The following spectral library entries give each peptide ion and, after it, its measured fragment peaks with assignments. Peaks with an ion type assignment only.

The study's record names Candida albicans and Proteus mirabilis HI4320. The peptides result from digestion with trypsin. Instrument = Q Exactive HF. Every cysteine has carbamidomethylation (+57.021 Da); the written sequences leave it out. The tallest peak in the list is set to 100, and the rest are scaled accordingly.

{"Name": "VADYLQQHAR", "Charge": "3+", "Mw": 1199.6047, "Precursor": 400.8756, "mz_values": [136.076, 143.118, 158.092, 171.113, 175.119, 187.072, 242.150, 246.156, 251.102, 257.125, 279.097, 311.654, 350.133, 366.187, 383.216, 494.248, 511.272, 622.305, 639.331, 735.388, 752.416, 915.474], "intensity_values": [100, 24, 12, 13, 61, 3, 7, 26, 42, 3, 11, 4, 9, 7, 21, 8, 28, 12, 40, 6, 26, 6], "ann": ["Imm-Y", "a2", "y1-NH3", "b2", "y1", "int(AD)", "int(LQ)", "y2", "int(DY-CO)", "int(QQ)", "int(DY)", "y5-NH3²⁺", "int(ADY)", "y3-NH3", "y3", "y4-NH3", "y4", "y5-NH3", "y5", "y6-NH3", "y6", "y7"]}
ID confidence: 99%

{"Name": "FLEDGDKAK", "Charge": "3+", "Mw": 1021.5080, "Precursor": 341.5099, "mz_values": [120.081, 129.103, 130.087, 147.113, 173.056, 200.139, 215.139, 218.151, 233.165, 243.134, 244.130, 346.245, 372.188, 487.215, 518.293, 633.318, 744.359, 762.365], "intensity_values": [100, 35, 8, 7, 2, 1, 10, 8, 9, 3, 2, 6, 4, 5, 8, 7, 2, 4], "ann": ["Imm-F", "y1-H2O", "y1-NH3", "y1", "int(DG)", "y2-H2O", "int(LE-CO)", "y2", "a2", "int(LE)", "int(DK)", "y3", "b3-H2O", "b4-H2O", "y5", "y6", "y7-H2O", "y7"]}
ID confidence: 99%

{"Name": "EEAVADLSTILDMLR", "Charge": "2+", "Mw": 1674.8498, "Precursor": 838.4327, "mz_values": [175.118, 231.098, 241.080, 259.092, 312.116, 330.127, 419.243, 948.508, 1061.601, 1176.633, 1247.660], "intensity_values": [56, 54, 42, 81, 47, 78, 100, 83, 43, 64, 71], "ann": ["y1", "a2", "b2-H2O", "b2", "b3-H2O", "b3", "y3", "y8", "y9", "y10", "y11"]}
ID confidence: 99%